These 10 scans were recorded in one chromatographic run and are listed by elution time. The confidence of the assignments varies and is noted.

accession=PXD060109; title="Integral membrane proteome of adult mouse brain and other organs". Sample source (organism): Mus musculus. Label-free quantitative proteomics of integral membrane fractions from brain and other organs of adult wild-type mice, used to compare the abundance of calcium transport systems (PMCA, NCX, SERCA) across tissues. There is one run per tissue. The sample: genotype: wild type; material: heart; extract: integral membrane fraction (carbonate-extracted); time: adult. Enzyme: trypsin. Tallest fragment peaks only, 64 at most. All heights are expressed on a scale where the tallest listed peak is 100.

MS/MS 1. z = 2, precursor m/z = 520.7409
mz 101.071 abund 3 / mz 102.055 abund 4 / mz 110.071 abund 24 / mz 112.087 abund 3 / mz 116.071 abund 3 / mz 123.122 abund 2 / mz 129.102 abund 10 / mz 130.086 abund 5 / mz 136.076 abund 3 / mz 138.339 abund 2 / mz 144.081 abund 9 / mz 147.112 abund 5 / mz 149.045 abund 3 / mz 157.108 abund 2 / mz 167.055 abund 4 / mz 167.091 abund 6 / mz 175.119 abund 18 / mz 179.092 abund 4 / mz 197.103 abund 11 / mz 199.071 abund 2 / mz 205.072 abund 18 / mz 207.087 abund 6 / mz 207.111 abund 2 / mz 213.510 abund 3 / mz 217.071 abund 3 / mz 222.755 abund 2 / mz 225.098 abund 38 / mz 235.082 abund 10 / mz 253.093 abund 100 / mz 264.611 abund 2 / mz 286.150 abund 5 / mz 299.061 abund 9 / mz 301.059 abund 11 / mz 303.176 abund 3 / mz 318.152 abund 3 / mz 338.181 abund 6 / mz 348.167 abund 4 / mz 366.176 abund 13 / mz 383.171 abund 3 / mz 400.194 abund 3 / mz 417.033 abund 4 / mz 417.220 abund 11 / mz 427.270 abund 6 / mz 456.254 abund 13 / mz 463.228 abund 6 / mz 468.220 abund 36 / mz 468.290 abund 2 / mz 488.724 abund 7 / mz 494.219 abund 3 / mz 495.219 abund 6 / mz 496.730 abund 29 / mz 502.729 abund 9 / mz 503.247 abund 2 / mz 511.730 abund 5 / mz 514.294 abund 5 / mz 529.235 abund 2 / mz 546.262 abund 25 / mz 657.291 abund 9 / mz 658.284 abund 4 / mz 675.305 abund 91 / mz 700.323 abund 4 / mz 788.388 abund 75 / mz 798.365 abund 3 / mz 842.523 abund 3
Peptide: [+27.9949]-SHIEENQR
Confidence: 65%
Lower-ranked matches: S[+27.9949]HIEENQR (confidence 20%)
Too few site-determining ions to place the modification firmly.
Ion assignments (top candidate):
253.093 b2
675.305 y5
788.388 y6
225.098 a2
546.262 y4
110.071 immonium H
175.119 y1
366.176 b3
417.220 y3
235.082 b2-H2O
657.291 y5-H2O
338.181 a3
463.228 y7++
495.219 b4
286.150 y2-NH3
511.730 precursor-H2O++
658.284 y5-NH3
102.055 immonium E
348.167 b3-H2O
112.087 immonium R-NH3
303.176 y2
400.194 y3-NH3
101.071 immonium Q
529.235 y4-NH3
157.108 y1-H2O

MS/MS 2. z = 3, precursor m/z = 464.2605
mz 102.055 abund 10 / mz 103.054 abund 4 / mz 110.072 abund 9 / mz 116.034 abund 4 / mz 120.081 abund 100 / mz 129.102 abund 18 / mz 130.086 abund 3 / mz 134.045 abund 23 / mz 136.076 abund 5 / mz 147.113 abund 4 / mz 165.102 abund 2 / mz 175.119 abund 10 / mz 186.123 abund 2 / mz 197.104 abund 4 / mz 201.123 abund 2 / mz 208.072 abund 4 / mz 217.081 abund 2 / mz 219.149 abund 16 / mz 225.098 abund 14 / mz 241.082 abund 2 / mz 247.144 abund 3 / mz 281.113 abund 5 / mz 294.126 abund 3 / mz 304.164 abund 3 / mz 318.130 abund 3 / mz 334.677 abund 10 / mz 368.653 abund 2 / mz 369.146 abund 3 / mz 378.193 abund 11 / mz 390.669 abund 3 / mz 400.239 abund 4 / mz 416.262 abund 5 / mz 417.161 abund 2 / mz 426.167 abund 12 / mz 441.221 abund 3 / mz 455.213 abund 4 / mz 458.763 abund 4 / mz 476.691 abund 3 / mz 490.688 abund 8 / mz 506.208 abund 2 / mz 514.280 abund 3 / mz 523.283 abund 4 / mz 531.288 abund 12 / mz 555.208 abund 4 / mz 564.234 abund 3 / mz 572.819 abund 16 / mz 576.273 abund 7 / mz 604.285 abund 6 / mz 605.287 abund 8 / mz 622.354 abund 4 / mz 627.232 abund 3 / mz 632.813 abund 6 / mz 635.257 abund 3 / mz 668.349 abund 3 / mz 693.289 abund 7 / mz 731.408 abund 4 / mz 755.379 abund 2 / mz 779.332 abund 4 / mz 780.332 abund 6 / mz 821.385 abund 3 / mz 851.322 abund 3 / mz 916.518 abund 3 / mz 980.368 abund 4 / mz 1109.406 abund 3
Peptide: FVVEK[+57.0215]AEQQKK
Confidence: 75%
Lower-ranked matches: anything else (confidence 25%)
Ion assignments:
120.081 immonium F
129.102 y1-H2O
219.149 a2
572.819 y9++
102.055 immonium E
458.763 y7++
147.113 y1
523.283 y8++
731.408 b6
622.354 y10++
247.144 b2
514.280 y8-H2O++
916.518 y7
130.086 y1-NH3

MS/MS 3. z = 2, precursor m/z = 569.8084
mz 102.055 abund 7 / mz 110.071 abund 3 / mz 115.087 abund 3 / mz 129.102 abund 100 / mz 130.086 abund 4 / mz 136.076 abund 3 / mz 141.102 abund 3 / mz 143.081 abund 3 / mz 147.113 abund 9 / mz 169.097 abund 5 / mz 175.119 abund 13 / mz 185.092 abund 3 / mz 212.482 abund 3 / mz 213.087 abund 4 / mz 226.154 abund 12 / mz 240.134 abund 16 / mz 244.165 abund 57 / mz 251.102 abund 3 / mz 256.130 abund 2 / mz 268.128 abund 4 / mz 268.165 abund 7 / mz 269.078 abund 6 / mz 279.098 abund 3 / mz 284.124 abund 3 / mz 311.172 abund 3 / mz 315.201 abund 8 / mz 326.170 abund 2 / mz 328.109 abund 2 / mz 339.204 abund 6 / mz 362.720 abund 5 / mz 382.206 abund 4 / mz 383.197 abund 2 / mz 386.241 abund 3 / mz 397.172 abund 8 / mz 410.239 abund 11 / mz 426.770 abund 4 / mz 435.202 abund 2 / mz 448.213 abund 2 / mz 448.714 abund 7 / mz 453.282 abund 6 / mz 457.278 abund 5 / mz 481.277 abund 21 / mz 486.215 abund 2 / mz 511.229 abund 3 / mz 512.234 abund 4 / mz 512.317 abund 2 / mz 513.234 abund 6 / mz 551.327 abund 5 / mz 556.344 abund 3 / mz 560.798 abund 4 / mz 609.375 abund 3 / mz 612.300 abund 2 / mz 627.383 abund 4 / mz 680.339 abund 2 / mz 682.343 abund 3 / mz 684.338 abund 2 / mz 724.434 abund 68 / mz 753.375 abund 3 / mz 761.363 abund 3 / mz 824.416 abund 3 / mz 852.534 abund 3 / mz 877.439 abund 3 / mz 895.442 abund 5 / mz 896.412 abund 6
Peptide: [+27.9949]-EEKPAVAAAPK
Confidence: 70%
Lower-ranked matches: anything else (confidence 30%)
Ion assignments:
129.102 y1-H2O
724.434 y8
244.165 y2
481.277 int PAVAAA
240.134 int AAP
226.154 y2-H2O
410.239 int PAVAA
147.113 y1
397.172 b3-H2O
315.201 y3
268.165 int PAV
102.055 immonium E
269.078 b2-H2O
339.204 int PAVA
895.442 b9
362.720 y8++
457.278 y5
169.097 int PA
512.234 b4
426.770 y9++
560.798 precursor-H2O++
627.383 y7
130.086 y1-NH3
386.241 y4
311.172 int AAAP
682.343 b6
824.416 b8
556.344 y6
753.375 b7
852.534 y9
115.087 int AA-CO
141.102 int PA-CO
143.081 int AA
877.439 b9-H2O

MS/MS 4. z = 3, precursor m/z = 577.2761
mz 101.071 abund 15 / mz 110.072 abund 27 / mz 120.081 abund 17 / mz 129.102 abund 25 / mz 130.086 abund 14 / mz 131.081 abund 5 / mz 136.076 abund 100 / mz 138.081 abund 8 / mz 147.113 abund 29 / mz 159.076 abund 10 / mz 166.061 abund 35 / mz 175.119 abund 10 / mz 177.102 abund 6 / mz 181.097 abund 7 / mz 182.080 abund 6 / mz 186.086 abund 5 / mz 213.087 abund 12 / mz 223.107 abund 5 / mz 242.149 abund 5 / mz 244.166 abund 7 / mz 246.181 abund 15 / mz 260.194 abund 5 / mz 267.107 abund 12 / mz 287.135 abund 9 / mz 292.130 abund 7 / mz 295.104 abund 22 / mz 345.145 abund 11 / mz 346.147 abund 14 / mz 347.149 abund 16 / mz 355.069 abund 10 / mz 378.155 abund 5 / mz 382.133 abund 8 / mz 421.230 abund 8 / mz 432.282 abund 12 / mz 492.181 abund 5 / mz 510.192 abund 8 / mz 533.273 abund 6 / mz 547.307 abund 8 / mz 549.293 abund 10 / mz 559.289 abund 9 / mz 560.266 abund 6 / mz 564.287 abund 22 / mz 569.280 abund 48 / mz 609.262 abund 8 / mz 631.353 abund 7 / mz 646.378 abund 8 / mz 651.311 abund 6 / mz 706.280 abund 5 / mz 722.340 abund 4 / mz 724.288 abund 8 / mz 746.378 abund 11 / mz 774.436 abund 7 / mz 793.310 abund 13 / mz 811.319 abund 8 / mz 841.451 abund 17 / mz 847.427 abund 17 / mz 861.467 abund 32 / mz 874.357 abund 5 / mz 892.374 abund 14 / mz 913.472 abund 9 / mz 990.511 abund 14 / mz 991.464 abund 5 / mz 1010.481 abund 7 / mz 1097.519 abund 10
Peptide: TGQAAGFSYTDANK[+57.0215]NK
Confidence: 70%
Lower-ranked matches: anything else (confidence 30%)
Ion assignments:
136.076 immonium Y
147.113 y1
129.102 y1-H2O
847.427 y7
120.081 immonium F
101.071 immonium Q
130.086 y1-NH3
746.378 y6
1097.519 y9
159.076 b2
287.135 b3
631.353 y5
292.130 int GFS
1010.481 y8
651.311 y11++
131.081 y2++
722.340 y13++

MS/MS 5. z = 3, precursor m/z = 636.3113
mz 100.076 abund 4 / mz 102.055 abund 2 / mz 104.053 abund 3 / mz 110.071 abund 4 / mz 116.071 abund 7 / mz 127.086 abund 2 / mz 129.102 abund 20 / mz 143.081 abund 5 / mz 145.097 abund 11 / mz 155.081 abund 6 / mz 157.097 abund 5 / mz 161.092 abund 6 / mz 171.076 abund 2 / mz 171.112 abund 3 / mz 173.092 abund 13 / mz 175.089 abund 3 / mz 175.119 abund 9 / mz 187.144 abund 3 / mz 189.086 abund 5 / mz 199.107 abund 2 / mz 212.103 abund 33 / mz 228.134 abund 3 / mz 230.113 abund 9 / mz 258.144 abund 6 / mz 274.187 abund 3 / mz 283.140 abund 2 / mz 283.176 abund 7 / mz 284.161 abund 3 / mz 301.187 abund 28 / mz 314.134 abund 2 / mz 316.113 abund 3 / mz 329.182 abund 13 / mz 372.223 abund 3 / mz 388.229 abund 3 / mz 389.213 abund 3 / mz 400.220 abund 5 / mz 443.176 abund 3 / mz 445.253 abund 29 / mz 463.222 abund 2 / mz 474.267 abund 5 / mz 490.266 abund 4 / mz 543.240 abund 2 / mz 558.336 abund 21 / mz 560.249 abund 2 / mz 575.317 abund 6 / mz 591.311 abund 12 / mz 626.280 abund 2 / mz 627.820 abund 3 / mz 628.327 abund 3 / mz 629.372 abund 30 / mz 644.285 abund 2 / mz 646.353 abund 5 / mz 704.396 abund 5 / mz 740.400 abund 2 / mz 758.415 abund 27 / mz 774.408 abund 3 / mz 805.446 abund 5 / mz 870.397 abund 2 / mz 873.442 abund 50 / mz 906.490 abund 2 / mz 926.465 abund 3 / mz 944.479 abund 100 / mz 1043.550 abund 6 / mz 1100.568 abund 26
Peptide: STS[+27.9949]TLHTNMTTLTTNQK
Confidence: 20%
Lower-ranked matches: STST[+27.9949]LHTNMTTLTTNQK (confidence 10%); STSTLHT[+27.9949]NMTTLTTNQK (confidence 10%); anything else (confidence 60%)
Too few site-determining ions to place the modification firmly.
Ion assignments (top candidate):
129.102 y1-H2O
591.311 y5
258.144 y2-NH3
161.092 a2
805.446 y7
189.086 b2
704.396 y6
110.071 immonium H
490.266 y4
389.213 y3
104.053 immonium M
870.397 b8
543.240 b10-NH3++
171.076 b2-H2O
906.490 y8

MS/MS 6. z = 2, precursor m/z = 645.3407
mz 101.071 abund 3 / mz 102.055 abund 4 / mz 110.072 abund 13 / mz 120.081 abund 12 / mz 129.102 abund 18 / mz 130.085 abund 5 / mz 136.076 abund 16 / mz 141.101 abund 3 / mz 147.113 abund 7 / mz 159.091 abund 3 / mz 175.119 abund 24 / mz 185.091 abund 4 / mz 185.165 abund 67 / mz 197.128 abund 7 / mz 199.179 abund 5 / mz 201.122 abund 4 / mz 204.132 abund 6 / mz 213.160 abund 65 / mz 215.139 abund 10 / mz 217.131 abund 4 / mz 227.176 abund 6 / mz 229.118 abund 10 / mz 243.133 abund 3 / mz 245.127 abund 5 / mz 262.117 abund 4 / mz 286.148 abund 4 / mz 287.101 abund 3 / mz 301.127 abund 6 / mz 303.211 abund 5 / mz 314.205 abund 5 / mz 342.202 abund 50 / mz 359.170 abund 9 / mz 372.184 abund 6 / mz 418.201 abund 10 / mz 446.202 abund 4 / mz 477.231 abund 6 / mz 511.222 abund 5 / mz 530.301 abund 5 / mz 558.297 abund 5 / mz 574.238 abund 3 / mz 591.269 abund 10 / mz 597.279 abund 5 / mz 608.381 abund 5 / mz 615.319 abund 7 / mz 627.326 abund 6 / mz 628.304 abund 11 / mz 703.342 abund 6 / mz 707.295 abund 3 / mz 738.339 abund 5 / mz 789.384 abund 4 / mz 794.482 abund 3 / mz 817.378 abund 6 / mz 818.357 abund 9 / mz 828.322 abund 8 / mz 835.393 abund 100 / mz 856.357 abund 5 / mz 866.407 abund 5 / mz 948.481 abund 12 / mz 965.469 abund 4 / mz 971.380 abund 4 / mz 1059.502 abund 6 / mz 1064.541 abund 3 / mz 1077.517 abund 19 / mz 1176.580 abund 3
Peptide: IVEIPFNS[+27.9949]TNK
Confidence: 50%
Lower-ranked matches: IVEIPFNST[+27.9949]NK (confidence 40%)
Too few site-determining ions to place the modification firmly.
Ion assignments (top candidate):
835.393 y7
185.165 a2
213.160 b2
342.202 b3
1077.517 y9
129.102 y1-H2O
948.481 y8
120.081 immonium F
215.139 int EI-CO
591.269 y5
229.118 int VE
418.201 y7++
818.357 y7-NH3
359.170 int PFN
147.113 y1
477.231 y4
1059.502 y9-H2O
817.378 y7-H2O
738.339 y6
314.205 a3
130.085 y1-NH3
245.127 int PF
102.055 immonium E
262.117 int FN
201.122 int VE-CO
217.131 int PF-CO
574.238 y5-NH3
243.133 int EI
1176.580 y10

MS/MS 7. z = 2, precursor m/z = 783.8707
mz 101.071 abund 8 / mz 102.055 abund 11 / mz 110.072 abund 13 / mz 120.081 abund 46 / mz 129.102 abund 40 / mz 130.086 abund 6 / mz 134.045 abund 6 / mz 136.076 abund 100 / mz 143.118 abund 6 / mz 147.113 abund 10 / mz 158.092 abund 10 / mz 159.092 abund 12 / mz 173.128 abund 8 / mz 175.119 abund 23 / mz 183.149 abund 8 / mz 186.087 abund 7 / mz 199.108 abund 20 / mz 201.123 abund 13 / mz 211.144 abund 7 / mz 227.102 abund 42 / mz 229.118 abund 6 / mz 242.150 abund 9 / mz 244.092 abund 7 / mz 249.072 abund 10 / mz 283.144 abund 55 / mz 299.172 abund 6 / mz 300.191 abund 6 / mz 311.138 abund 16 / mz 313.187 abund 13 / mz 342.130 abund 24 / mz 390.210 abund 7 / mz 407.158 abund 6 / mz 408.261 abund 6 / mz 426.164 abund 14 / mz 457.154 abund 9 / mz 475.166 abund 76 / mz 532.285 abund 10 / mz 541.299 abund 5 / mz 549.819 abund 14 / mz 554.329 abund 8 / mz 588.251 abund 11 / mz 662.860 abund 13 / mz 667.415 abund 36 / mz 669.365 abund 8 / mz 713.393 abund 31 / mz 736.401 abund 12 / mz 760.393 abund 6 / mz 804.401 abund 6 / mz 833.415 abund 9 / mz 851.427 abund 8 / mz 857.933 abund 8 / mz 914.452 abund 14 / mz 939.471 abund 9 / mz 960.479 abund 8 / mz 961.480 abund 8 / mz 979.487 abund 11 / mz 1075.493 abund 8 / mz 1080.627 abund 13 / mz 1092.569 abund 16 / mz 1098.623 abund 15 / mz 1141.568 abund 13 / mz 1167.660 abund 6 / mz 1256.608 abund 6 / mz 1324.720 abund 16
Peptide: YFDPSKIQLPEDD
Confidence: 99%
Ion assignments:
136.076 immonium Y
475.166 y4
283.144 a2
120.081 immonium F
227.102 int PE
667.415 int PSKIQL
342.130 int PED
199.108 int PE-CO
1092.569 b9
311.138 b2
426.164 b3
313.187 int PSK
1141.568 y10
588.251 y5
979.487 b8
102.055 immonium E
249.072 y2
457.154 y4-H2O
833.415 b7-H2O
939.471 y8-H2O
242.150 int IQ
961.480 b8-H2O
183.149 int LP-CO
851.427 b7
554.329 int PSKIQ
101.071 immonium Q
211.144 int LP
1256.608 y11
134.045 y1

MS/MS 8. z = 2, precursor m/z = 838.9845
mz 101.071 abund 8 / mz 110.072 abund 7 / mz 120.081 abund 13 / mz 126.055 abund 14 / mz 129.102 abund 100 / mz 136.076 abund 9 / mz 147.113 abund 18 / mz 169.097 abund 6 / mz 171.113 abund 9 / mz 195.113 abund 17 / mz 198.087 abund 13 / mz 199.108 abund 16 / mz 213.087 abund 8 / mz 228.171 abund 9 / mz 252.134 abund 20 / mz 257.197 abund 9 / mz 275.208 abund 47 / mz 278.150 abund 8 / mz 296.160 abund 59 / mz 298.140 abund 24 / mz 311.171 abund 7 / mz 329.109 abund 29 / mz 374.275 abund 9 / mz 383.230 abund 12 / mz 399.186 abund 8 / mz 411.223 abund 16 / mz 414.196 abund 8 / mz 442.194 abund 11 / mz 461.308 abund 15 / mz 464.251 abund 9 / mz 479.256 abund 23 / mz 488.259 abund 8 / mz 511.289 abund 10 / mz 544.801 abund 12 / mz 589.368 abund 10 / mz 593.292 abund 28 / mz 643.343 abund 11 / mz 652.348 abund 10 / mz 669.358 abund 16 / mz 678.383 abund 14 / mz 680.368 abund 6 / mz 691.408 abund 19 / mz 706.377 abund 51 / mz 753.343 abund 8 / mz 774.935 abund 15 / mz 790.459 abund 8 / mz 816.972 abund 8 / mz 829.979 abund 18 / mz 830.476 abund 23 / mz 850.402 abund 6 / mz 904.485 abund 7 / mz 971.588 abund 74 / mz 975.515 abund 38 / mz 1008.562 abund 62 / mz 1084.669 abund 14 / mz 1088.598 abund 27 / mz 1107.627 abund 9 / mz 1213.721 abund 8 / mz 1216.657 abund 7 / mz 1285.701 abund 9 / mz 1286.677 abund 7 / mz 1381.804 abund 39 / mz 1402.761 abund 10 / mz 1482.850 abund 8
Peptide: PPTPAEIPTAIQSVKK
Confidence: 99%
Ion assignments:
129.102 y1-H2O
971.588 y9
296.160 b3
706.377 b7
275.208 y2
1381.804 y13
975.515 b10
593.292 b6
1088.598 b11
298.140 int PAE
830.476 precursor-NH3++
691.408 y13++
829.979 precursor-H2O++
147.113 y1
195.113 b2
411.223 int PAEI
199.108 int PT
461.308 y4
678.383 a7
1084.669 y10
383.230 int IPTA
589.368 y5
511.289 int PTAIQ
1402.761 b14
228.171 int VK
171.113 int PT-CO
374.275 y3
257.197 y2-H2O
464.251 b5
1482.850 y14
278.150 b3-H2O
399.186 int TPAE
101.071 immonium Q
790.459 y15++
1213.721 y11
1216.657 b12
904.485 b9
169.097 int PA

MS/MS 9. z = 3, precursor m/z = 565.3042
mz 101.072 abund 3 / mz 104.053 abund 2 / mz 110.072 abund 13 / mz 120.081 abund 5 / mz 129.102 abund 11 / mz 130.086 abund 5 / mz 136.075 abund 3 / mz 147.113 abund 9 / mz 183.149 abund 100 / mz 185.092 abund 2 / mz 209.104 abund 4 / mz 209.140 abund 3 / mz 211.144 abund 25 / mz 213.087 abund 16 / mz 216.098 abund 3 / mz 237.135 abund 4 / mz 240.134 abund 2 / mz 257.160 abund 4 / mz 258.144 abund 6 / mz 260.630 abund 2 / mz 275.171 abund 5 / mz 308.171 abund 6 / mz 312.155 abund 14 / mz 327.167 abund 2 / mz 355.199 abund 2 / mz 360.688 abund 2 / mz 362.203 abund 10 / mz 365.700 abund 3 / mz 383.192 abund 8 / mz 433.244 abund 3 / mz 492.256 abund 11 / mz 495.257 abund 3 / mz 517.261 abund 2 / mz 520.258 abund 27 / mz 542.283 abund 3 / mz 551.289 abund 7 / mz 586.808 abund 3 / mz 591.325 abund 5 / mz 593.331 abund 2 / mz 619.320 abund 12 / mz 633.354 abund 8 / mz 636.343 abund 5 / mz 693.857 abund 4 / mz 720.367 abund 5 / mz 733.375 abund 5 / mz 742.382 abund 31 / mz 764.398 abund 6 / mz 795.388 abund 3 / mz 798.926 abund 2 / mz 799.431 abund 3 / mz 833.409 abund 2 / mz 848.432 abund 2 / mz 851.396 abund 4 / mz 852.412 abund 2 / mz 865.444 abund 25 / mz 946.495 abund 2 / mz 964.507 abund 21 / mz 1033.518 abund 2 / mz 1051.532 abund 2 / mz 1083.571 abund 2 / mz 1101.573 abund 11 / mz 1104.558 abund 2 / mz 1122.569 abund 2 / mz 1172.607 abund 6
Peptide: PLPDVAHVTMLSASQK
Confidence: 99%
Ion assignments:
183.149 a2
742.382 y14++
865.444 y8
211.144 b2
964.507 y9
213.087 int PD
312.155 int PDV
110.072 immonium H
619.320 int PDVAHV
129.102 y1-H2O
1101.573 y10
362.203 y3
147.113 y1
633.354 y6
383.192 int PDVA
551.289 y10++
308.171 int VAH
764.398 y7
258.144 y2-NH3
1172.607 y11
636.343 y12++
130.086 y1-NH3
733.375 y14-H2O++
275.171 y2
693.857 y13++
209.104 int AH
257.160 y2-H2O
237.135 int HV
101.072 immonium Q
433.244 y4
586.808 y11++
495.257 y14+++
216.098 int SQ
209.140 int HV-CO
542.283 y10-H2O++
799.431 y15++ 13C
365.700 b7++
104.053 immonium M
185.092 int PD-CO
798.926 y15++
593.331 b6
946.495 y9-H2O
1083.571 y10-H2O

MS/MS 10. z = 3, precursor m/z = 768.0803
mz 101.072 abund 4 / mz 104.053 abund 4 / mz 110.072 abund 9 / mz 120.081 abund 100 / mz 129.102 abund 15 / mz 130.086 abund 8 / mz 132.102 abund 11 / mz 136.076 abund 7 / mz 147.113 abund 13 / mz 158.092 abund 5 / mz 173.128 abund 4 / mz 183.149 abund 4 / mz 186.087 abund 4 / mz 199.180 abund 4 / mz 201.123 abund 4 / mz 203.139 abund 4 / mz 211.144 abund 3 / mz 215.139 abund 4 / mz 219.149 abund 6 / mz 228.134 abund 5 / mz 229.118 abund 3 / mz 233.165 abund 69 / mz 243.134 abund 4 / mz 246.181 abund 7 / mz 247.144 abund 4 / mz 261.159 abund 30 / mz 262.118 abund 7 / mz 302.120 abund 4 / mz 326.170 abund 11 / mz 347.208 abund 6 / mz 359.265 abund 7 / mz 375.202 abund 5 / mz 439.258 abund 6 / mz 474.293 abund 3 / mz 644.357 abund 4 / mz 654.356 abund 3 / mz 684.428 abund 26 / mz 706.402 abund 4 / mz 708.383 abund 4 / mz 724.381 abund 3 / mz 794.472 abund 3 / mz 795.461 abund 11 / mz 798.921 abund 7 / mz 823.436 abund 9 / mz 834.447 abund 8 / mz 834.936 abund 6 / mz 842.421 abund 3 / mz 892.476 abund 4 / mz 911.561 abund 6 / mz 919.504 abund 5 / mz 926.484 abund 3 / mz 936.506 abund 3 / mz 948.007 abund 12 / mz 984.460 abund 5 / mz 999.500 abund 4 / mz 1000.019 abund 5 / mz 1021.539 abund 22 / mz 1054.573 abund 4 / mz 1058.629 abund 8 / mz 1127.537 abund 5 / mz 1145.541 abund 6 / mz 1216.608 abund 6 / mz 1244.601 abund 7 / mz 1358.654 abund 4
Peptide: unknown